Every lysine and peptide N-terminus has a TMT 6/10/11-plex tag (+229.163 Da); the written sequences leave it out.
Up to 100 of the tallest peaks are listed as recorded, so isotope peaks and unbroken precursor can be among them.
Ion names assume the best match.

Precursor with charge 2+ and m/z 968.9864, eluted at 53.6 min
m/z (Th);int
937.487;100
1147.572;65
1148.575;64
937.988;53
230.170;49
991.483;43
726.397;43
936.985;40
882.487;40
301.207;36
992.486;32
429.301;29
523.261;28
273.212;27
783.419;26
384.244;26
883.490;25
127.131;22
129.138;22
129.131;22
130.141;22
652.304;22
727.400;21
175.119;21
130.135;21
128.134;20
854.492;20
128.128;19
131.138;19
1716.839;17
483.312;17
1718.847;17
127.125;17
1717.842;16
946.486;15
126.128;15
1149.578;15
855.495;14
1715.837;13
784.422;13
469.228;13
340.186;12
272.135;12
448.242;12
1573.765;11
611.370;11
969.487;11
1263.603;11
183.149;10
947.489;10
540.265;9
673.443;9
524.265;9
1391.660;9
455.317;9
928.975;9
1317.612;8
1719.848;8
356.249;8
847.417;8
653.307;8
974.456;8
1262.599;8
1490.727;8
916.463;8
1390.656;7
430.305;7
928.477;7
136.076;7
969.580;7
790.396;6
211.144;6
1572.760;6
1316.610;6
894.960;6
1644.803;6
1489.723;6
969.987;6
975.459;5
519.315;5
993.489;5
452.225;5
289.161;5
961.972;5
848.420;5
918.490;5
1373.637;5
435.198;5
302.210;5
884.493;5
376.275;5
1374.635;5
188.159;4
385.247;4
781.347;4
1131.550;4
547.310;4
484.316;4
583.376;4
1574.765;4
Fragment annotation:
ion	m/z
y1	175.119
y2	289.161
y3	452.225
y4	523.261
y5	652.304
y6	781.347
y8	991.483
y10	1147.572
y11	1262.599
y12	1390.656
y13	1489.723
b1	301.207
b2	448.242
b3	547.310
b5	790.396
b6	847.417
b7	946.486
y2-NH3	272.135
y3-NH3	435.198
y8-NH3	974.456
y12-NH3	1373.637
y14-CH4SO	1572.760
b2-CH4SO	384.244
b3-CH4SO	483.312
b4-CH4SO	611.370
b5-CH4SO	726.397
b6-CH4SO	783.419
b7-CH4SO	882.487
b7-H2O	928.477
a1	273.212
a3	519.315
a7	918.490
p-CH4SO++	936.985
int. PIE	340.186
int. PIEE	469.228
int. PIEEA	540.265
immonium Y	136.076
cleaved tag	230.170
reporter ion	126.128
reporter ion	127.125
reporter ion	127.131
reporter ion	128.128
reporter ion	128.134
reporter ion	129.131
reporter ion	129.138
reporter ion	130.135
reporter ion	130.141
reporter ion	131.138
b1 isotope	302.210
b2-CH4SO isotope	385.247
b3-CH4SO isotope	484.316
y4 isotope	524.265
y5 isotope	653.307
b5-CH4SO isotope	727.400
b6-CH4SO isotope	784.422
b6 isotope	848.420
b7-CH4SO isotope	883.490
b7-CH4SO 2nd isotope	884.493
b7 isotope	947.489
y8-NH3 isotope	975.459
y8 isotope	992.486
y8 2nd isotope	993.489
y10 isotope	1148.575
y10 2nd isotope	1149.578
y11 isotope	1263.603
y12-NH3 isotope	1374.635
y12 isotope	1391.660
y13 isotope	1490.727
y14-CH4SO isotope	1573.765
y14-CH4SO 2nd isotope	1574.765
Top hit: AM(ox)VQDGVPIEEAYNR
Confidence: 0.99
Alternative assignments: none close
Mods: oxidation on M2
Molecular formula: C80[13C]4H134N21[15N]O28S
Theoretical neutral mass: 1935.9563 Da
Precursor mass error: +1.0 ppm
Intensity explained: 73%
Bonds covered: 13 of 14
Organism: Drosophila melanogaster
Measured neutral mass: 1935.958 Da
Residues whose order the peaks leave open: P8-I9

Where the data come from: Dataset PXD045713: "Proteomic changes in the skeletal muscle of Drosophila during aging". The sample was sourced from Drosophila melanogaster. Experimental condition: run type: fraction series; strain: w1118; material: thorax (skeletal muscle), male; mixed conditions: age 1 week and 8 weeks; fraction: 6. Digested with trypsin. Setup: Orbitrap Fusion, HCD.